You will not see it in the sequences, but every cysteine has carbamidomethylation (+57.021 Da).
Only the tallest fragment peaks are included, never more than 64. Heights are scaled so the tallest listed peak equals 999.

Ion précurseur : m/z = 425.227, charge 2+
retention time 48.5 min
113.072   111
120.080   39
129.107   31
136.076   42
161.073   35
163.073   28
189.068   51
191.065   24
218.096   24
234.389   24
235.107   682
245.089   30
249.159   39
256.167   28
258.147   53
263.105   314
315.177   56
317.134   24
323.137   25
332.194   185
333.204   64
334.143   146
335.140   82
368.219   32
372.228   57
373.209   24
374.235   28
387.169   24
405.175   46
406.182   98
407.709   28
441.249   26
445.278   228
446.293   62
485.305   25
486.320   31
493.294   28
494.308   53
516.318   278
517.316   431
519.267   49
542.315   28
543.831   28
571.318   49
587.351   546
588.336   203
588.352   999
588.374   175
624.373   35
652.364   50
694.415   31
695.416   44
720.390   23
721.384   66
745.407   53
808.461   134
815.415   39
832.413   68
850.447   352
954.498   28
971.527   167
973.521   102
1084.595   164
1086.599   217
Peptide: DFAALGQK
Reliability: fairly confident, 95%
Mods: none
Explained intensity: 36%
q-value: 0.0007
Protein's organism: Fasciola hepatica
Measured neutral mass: 848.439 Da
Residues whose order the peaks leave open: D1-F2, G6-K8
Labelled peaks:
235.107	a2
587.351	y6
263.105	b2
516.318	y5
445.278	y4
332.194	y3
334.143	b3
258.147	y2-NH3
405.175	b4
120.080	imm. F
245.089	b2-H2O
256.167	internal AAL
387.169	b4-H2O

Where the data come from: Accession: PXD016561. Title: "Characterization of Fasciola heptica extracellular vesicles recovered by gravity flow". Taxonomy: Fasciola hepatica. Recorded for this sample: material: extracellular vesicles from excretory-secretory products; time: adult stage, 5 h culture; extract: gravity flow dialysis isolation. Protein cleavage by trypsin.